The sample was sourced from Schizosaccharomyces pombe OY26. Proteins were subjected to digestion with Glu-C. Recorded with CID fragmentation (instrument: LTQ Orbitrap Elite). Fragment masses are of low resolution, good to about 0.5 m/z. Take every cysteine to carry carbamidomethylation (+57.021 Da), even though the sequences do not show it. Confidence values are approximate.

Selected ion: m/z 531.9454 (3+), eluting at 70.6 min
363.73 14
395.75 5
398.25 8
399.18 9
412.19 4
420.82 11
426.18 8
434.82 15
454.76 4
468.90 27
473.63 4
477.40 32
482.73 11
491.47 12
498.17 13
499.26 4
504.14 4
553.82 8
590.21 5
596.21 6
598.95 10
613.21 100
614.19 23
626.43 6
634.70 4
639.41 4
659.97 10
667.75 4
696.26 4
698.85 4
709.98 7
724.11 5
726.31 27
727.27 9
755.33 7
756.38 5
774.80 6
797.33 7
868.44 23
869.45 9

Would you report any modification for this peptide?
No, there is none to report.

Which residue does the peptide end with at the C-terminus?
That is glutamate (E).

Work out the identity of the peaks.
  498.17 y4
  613.21 y5 +D
  726.31 y6 +I
  363.73 y6++
  598.95 y11++
  398.25 b4
  626.43 b6 +ID
  868.44 b9 +GNA
  434.82 b9++
  491.47 b10++ +I
  596.21 y5-NH3
  426.18 b9-NH3++ or b9-H2O++
  499.26 y4 iso1
  614.19 y5 iso1
  727.27 y6 iso1
  869.45 b9 iso1

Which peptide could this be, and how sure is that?
GKLVIDGNAIDVHNE
Chance of being right: 0.99

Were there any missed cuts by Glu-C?
Count: 0.

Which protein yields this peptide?
Glyceraldehyde-3-phosphate dehydrogenase 1 (tdh1, P78958), residues 65 to 79.

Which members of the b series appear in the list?
b4, b6, b9 and b10.

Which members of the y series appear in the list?
y4, y5, y6 and y11.